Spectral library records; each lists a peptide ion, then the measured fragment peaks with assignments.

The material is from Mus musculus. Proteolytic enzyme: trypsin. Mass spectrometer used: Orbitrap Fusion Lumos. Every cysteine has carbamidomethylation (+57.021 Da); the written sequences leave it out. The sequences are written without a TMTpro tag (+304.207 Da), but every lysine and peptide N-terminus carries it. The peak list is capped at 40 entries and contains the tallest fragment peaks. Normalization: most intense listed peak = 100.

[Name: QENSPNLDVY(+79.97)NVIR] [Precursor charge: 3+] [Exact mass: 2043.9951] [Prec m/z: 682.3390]
112.050 , 9
120.080 , 9
136.075 , 10 (imm. Y)
148.851 , 8
148.861 , 12
148.880 , 10
152.056 , 15
175.118 , 29 (y1)
212.102 , 27 (internal PN)
225.042 , 8
230.170 , 19
288.203 , 9 (y2)
305.214 , 26 (intact tag)
418.298 , 11
433.272 , 28 (b1)
440.213 , 8 (internal PNLD)
451.319 , 33
562.314 , 24 (b2)
563.356 , 8
580.361 , 8
584.367 , 47
593.372 , 33
633.355 , 24
676.357 , 35 (b3)
735.394 , 20 (a4)
744.343 , 34 (y5)
745.379 , 13 (b4-H2O)
763.389 , 52 (b4)
843.411 , 54 (y6)
958.437 , 77 (y7)
974.484 , 15 (b6)
1001.619 , 12
1071.521 , 22 (y8)
1110.666 , 89
1168.540 , 7 (y9-NH3)
1185.565 , 18 (y9)
1247.776 , 8
1265.787 , 100
1282.616 , 13 (y10)
1283.798 , 24
Confidence: confident, 99%